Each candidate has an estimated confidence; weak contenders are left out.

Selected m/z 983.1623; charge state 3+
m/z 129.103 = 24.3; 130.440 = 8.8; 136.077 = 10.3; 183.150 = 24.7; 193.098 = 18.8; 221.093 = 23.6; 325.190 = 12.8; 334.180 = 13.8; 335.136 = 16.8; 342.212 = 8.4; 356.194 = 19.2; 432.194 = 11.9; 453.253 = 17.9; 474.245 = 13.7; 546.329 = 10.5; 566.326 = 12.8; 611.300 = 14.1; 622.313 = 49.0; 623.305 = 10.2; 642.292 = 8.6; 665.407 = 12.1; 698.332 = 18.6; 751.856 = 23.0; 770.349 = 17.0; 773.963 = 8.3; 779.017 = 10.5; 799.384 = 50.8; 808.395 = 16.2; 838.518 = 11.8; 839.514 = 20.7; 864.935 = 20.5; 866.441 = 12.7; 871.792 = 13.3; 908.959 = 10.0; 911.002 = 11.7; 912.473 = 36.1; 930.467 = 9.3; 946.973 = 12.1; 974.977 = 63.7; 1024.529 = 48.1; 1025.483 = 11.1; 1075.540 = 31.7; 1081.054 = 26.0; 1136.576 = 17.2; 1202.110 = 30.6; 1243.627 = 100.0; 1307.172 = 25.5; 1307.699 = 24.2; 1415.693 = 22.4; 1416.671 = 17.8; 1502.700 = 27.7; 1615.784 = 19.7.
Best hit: GYNPINQLVGYLLSGDPAYITSHNNAR [confident]
Calculated monoisotopic mass: 2946.4624 Da
Explained intensity: 74%
Cleavages seen: 18 of 26
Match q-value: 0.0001
Precursor neutral mass: 2946.465 Da
Order not shown by the fragments: G1-Y2, N6-Q7, G10-Y11, G15-D16, P17-A18, N24-R27
Assigned peaks: 474.25 y4 | 611.30 y5 | 698.33 y6 | 799.38 y7 | 912.47 y8 | 1075.54 y9 | 1243.63 y11 | 622.31 y11^2 | 1415.69 y13 | 1502.70 y14 | 751.86 y14^2 | 1615.78 y15 | 808.40 y15^2 | 864.94 y16^2 | 974.98 y18^2 | 1024.53 y19^2 | 1081.05 y20^2 | 1202.11 y22^2 | 1307.17 y24^2 | 871.79 y24^3 | 221.09 b2 | 335.14 b3 | 432.19 b4 | 1136.58 y21-17^2 | 642.29 b6-17 | 770.35 b7-17 | 193.10 a2 | 325.19 int NPI | 334.18 int GYL | 356.19 int INQ | 136.08 imm. Y

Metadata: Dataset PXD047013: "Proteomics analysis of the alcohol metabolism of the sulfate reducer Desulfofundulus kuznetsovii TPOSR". Organism(s): Desulfofundulus sp. TPOSR. Sample details: strain: TPOSR (DSM 110707); genome: GCF_011393055.1; material: cells; treatment: lactate (20 mM) as electron donor; time: mid-exponential phase. For digestion, trypsin was used. Recorded with HCD fragmentation (instrument: Orbitrap Exploris 480).